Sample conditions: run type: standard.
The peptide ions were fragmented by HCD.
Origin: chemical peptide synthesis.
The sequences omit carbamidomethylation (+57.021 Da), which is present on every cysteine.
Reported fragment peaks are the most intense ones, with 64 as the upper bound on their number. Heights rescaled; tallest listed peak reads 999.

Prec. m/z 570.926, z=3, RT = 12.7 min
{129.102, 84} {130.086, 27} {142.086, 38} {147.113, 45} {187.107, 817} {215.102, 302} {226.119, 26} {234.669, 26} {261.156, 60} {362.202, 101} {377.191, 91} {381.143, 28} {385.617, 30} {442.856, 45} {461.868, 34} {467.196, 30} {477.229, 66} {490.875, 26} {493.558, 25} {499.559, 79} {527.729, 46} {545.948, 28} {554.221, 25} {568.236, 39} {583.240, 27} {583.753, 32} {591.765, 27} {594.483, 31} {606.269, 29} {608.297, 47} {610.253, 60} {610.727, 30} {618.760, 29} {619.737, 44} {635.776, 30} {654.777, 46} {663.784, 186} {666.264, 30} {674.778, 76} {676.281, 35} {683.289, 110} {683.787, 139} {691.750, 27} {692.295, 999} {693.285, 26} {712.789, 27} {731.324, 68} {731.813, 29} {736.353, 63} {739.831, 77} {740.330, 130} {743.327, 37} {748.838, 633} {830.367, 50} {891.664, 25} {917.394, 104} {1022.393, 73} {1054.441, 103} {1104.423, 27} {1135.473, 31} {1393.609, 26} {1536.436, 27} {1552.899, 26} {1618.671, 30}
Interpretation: DVIGGSQHSSHEDTNK (99%)
Molecular formula: C68H107N23O29 | Theoretical neutral mass: 1709.7605 Da | Bonds covered: 13 of 15
Labelled peaks: 692.295 (y_13 2+), 187.107 (a_2), 748.838 (y_14 2+), 215.102 (b_2), 663.784 (y_12 2+), 683.787 (y_13-NH3 2+), 740.330 (y_14-NH3 2+), 683.289 (y_13-H2O 2+), 917.394 (y_8), 362.202 (y_3), 129.102 (y_1-H2O), 499.559 (y_14 3+), 739.831 (y_14-H2O 2+), 477.229 (y_4), 261.156 (y_2), 830.367 (y_7), 654.777 (y_12-H2O 2+), 527.729 (y_9 2+), 147.113 (y_1), 743.327 (y_6), 461.868 (y_13 3+), 606.269 (y_5), 583.240 (y_10-NH3 2+), 130.086 (y_1-NH3), 591.765 (y_10 2+)